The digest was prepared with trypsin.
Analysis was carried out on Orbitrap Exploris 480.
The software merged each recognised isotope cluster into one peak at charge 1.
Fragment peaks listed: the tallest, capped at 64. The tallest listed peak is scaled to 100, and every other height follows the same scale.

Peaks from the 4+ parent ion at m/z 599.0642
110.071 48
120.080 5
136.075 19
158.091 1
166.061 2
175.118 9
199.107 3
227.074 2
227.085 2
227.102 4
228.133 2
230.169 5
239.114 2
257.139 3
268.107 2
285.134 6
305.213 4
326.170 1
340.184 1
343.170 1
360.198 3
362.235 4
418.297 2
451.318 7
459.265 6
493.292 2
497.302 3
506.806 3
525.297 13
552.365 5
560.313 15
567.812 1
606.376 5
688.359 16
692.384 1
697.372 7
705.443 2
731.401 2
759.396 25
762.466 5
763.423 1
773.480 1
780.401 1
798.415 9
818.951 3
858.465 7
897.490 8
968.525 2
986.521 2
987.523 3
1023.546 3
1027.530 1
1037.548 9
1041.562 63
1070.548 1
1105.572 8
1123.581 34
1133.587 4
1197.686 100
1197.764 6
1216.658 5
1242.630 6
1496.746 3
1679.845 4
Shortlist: {"(+304.21)-GYYAVQFHPEVTHTVQGR": "99%"}
Mods: a TMTpro tag on the N-terminus
Formula: C103[13C]7H162N28[15N]2O30
Error: +1.2 ppm
Cleavages seen: 15 of 17
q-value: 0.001
Precursor neutral mass: 2392.228 Da
Order not shown by the fragments: P9-E10, Q16-G17
Peak annotations:
110.071  Imm-H
120.080  Imm-F
136.075  Imm-Y
158.091  y1-NH3+
175.118  y1+
199.107  internal-PE-CO
227.102  internal-PE
228.133  internal-VQ
239.114  internal-TH
257.139  internal-FH-CO
285.134  internal-FH
305.213  tag ion
326.170  internal-PEV
340.184  y6-H2O++
343.170  y3-NH3+
360.198  y3+
362.235  b1+
459.265  y4+
497.302  a2+
525.297  b2+
560.313  y5+
688.359  b3+
697.372  y6+
731.401  a4+
759.396  b4+
780.401  y7-H2O+
798.415  y7+
858.465  b5+
897.490  y8+
986.521  b6+
1105.572  y10-H2O+
1123.581  y10+
1133.587  b7+
1242.630  y11-H2O+
1496.746  b10+
1679.845  b12-NH3+